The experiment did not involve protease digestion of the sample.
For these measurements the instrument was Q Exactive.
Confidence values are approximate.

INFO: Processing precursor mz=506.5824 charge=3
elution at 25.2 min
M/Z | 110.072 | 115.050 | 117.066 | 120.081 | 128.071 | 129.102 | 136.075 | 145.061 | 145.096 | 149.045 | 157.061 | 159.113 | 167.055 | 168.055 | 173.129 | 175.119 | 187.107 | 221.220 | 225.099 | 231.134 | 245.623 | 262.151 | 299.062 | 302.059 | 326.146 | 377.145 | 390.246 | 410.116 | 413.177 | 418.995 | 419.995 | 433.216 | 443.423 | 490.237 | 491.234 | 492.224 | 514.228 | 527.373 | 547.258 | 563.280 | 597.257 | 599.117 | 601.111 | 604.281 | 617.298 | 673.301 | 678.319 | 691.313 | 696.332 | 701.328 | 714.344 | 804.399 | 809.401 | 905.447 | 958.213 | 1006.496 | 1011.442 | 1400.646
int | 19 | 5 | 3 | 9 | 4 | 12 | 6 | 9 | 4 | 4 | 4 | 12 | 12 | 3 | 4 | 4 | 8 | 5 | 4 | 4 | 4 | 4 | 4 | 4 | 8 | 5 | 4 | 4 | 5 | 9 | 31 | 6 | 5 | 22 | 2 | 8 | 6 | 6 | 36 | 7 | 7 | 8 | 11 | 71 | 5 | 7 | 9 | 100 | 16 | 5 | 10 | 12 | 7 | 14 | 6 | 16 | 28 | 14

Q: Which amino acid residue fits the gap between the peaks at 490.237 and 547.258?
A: Between the peaks lies a gap of 57.021, matching glycine (G), for which the residue mass is 57.021.

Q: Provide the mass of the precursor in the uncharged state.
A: Neutral mass = 3 × (m/z − 1.00728) = 1516.725 Da.

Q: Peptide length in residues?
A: A total of 17 residues.

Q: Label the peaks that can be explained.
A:
* 433.216 = y5
* 490.237 = y6 +G
* 245.623 = y6++
* 547.258 = y7 +G
* 604.281 = y8 +G
* 691.313 = y9 +S
* 804.399 = y10 +I
* 905.447 = y11 +T
* 1006.496 = y12 +T
* 187.107 = b2 +VS
* 714.344 = b7
* 115.050 = y2-H2O
* 673.301 = y9-H2O
* 563.280 = y13-H2O++
* 1400.646 = y16-H2O
* 701.328 = y16-NH3++
* 696.332 = b7-H2O
* 159.113 = a2
* 117.066 = int. SG-CO
* 145.061 = int. SG
* 225.099 = int. SH
* 326.146 = int. TSH
* 413.177 = int. STSH
* 110.072 = imm H

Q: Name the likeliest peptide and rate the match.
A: {"VSTSHTTISGGGSRGGG": "99%"}